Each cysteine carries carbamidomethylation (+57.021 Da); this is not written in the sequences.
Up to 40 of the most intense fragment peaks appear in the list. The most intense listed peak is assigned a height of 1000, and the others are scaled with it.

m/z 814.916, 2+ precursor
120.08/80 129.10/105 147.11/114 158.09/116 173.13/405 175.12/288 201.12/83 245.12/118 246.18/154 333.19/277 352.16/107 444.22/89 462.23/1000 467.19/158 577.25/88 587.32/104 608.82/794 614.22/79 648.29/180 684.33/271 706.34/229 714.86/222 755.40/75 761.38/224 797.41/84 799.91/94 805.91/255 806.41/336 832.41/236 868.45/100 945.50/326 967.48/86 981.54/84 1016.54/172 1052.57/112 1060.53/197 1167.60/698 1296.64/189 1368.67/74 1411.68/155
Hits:
1) SLPDRDLALADEASR (99%)
Mods: none; Chemical formula: C67H113N21O26; Theoretical neutral mass: 1627.8166 Da; Backbone bonds with an ion: 11 of 14; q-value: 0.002; Protein match: NAD-dependent protein deacylase sirtuin-6 (SIRT6, Q8N6T7); Taxon: Homo sapiens; Measured neutral mass: 1627.817 Da; Specificity: one end was not made by the enzyme
Fragment assignments: 158.09 [y1-17] | 173.13 [a2] | 175.12 [y1] | 201.12 [b2] | 245.12 [y2-17] | 333.19 [y3] | 444.22 [y4-18] | 462.23 [y4] | 577.25 [y5] | 608.82 [y11(2+)] | 648.29 [y6] | 684.33 [b6] | 706.34 [y13-17(2+)] | 714.86 [y13(2+)] | 761.38 [y7] | 805.91 [precursor-18(2+)] | 806.41 [precursor-18(2+)+i] | 832.41 [y8] | 868.45 [b8] | 945.50 [y9] | 981.54 [b9] | 1052.57 [b10] | 1060.53 [y10] | 1167.60 [b11] | 1296.64 [b12] | 1411.68 [y13-17]

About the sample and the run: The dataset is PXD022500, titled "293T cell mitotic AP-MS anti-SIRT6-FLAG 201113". Organism: Homo sapiens. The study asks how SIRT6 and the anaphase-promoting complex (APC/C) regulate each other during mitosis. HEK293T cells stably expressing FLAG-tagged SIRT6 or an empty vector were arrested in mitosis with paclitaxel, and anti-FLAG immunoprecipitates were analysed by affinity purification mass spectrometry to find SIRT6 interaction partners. Experimental condition: strain: HEK293T; material: cells; treatment: paclitaxel (mitotic arrest); time: mitosis; medium: DMEM with 10% fetal bovine serum; extract: anti-FLAG immunoprecipitation, in-gel digest. Proteins were proteolysed with trypsin. Spectra were recorded on Q Exactive HF using HCD fragmentation.